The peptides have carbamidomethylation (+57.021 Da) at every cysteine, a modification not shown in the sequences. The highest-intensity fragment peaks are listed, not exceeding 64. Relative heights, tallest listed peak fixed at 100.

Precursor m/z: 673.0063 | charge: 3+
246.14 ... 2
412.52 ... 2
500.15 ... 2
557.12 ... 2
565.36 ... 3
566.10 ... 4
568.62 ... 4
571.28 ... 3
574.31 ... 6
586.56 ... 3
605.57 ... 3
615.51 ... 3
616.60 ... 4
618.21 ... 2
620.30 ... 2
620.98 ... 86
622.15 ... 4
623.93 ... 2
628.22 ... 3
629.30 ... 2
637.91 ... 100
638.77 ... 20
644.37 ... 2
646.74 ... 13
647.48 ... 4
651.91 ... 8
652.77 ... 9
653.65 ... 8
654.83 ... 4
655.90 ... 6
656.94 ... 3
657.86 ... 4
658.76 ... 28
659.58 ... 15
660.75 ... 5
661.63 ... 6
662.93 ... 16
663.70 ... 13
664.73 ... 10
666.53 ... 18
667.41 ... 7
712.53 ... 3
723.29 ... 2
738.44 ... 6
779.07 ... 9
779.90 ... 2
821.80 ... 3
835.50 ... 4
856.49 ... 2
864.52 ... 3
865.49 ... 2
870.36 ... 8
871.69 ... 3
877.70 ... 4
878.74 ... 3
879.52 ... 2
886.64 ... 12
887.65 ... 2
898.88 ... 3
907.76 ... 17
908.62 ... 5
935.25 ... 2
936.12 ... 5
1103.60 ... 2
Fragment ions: y2 (246.14) | y15 2+ (779.07) | y16 2+ (835.50) | y18 2+ (907.76) | b10 2+ (574.31) | b17 2+ (886.64) | b18 2+ (936.12)
Potential peptides: {"(+43.01)-CGSLGNIHHKPGGGQVEVK": "85%"}
PTMs: carbamylation on the N-terminus | Chemical formula: C84H137N29O27S | Monoisotopic mass: 2015.9959 Da | Error: +0.6 ppm | Intensity explained: 10% | Bonds covered: 6 of 18 | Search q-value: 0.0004 | Protein match: Microtubule-associated protein tau (Mapt, P10637) | Location: 614-632 | Organism: Mus musculus | Order taken from the database: G2-S3, G5-K10, P11-E17

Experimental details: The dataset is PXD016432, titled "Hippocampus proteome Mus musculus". Sample origin: Mus musculus. Enzyme: trypsin. Recorded with CID fragmentation (instrument: Orbitrap Fusion ETD). Fragments were measured at unit resolution, so match them within 0.5 m/z.